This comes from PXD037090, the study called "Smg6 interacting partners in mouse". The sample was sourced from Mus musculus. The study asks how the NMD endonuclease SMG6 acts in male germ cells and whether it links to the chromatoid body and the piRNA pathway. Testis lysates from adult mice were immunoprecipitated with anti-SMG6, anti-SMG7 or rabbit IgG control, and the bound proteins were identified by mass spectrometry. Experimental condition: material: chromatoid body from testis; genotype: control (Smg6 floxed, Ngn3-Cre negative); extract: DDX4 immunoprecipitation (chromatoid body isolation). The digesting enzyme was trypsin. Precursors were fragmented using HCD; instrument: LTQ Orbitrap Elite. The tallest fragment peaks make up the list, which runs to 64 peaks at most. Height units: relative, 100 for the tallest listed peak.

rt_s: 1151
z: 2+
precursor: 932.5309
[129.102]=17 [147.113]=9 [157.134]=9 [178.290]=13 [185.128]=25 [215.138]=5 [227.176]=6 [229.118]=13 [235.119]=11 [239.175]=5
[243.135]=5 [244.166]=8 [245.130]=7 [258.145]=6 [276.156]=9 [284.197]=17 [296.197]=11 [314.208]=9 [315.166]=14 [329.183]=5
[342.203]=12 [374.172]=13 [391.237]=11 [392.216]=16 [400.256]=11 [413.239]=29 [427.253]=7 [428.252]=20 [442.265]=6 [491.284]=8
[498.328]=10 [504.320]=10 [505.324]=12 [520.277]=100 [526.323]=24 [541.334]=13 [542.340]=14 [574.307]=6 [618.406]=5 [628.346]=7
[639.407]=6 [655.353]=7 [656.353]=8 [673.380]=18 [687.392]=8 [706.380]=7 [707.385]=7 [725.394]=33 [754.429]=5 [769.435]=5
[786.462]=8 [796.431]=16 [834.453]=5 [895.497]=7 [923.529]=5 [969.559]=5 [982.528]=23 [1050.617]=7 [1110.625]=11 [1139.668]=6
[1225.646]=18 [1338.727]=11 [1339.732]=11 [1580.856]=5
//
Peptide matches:
1. ALVELIDKSVAPHVSASK 99%
Calculated monoisotopic mass: 1863.0466 Da
Precursor mass error: +0.4 ppm
Explained intensity: 53%
Cleavages seen: 14 of 17
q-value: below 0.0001
Species: Mus musculus
Neutral mass: 1863.047 Da
Order not fixed by the main ion series: A1-L2, S15-S17
Identified fragments: {"y(1)-H2O": 129.102, "y(1)": 147.113, "a(2)": 157.134, "b(2)": 185.128, "internal EL-CO": 215.138, "internal LI": 227.176, "internal VE": 229.118, "internal PH": 235.119, "internal EL": 243.135, "internal SVA": 258.145, "b(3)": 284.197, "internal LVE": 342.203, "y(4)": 392.216, "b(4)": 413.239, "y(5)": 491.284, "a(5)": 498.328, "b(5)": 526.323, "y(6)": 628.346, "b(6)": 639.407, "b(13)++": 687.392, "y(7)-H2O": 707.385, "y(7)": 725.394, "b(7)": 754.429, "y(8)": 796.431, "y(9)": 895.497, "precursor-H2O++": 923.529, "b(9)": 969.559, "y(10)": 982.528, "b(10)-H2O": 1050.617, "y(11)": 1110.625, "b(11)": 1139.668, "y(12)": 1225.646, "y(13)": 1338.727, "y(13) isotope": 1339.732, "y(15)": 1580.856}